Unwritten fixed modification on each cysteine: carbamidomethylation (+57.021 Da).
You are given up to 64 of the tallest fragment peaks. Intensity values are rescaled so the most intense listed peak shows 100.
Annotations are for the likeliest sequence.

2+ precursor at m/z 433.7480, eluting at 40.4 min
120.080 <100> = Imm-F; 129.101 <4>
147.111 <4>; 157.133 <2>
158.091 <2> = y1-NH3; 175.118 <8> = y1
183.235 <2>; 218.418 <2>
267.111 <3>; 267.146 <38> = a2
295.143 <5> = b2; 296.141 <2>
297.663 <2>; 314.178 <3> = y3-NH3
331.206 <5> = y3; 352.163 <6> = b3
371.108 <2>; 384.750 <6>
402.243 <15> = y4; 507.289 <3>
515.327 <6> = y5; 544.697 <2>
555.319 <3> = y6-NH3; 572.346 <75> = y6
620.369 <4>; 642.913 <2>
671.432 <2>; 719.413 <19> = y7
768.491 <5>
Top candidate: FFGLAGVR
Assignment confidence: 99%
Modified residues: none
Chemical formula: C42H63N11O9
Monoisotopic mass: 865.4810 Da

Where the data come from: Peptides were produced with trypsin as the protease. Tandem mass spectra were obtained on Orbitrap Exploris 480 by means of HCD fragmentation.